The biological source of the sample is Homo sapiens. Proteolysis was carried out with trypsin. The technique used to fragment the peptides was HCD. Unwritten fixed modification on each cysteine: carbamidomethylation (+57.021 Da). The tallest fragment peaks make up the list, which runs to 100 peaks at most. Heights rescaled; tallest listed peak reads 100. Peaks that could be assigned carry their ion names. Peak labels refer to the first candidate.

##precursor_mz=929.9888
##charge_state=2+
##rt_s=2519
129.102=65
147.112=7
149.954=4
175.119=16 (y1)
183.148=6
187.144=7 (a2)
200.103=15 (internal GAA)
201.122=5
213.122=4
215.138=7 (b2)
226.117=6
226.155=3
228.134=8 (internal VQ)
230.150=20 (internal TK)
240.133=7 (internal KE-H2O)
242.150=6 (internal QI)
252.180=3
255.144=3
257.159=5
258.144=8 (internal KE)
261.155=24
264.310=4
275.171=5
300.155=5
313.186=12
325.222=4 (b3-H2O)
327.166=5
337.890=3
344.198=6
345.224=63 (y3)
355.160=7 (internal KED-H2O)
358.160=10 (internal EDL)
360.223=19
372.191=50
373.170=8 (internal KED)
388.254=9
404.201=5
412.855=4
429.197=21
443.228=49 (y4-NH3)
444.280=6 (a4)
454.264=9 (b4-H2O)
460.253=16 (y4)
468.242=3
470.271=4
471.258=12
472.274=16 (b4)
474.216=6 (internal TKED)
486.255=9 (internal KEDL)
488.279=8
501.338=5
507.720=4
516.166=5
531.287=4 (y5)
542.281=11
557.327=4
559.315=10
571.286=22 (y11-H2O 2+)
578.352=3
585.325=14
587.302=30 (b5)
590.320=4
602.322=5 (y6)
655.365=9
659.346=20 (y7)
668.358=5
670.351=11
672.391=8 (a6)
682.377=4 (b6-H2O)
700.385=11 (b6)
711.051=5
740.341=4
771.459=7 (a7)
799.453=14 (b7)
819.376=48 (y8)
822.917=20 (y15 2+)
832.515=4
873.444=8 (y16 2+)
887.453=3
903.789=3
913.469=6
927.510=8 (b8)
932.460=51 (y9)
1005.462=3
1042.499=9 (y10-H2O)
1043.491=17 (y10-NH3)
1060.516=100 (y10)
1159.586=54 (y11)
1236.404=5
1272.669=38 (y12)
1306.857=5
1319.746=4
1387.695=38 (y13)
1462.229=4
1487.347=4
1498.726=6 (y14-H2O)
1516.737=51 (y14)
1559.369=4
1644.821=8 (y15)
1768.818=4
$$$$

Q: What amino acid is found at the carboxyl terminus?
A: Arginine, i.e. R.

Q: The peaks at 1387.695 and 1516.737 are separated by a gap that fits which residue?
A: Observed difference: 129.042. Matching residue: glutamate (E). Residue mass: 129.043.

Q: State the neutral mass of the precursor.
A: First m/z − 1.00728, then × 2: 1857.963 Da.

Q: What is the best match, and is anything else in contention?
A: LTKEDLVQICGAADGIR
Reliability: confident, 99%
Lower-ranked matches: none in contention

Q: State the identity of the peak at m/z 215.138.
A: m/z 215.138 = b2; the first 2 residues (LT), charge 1+.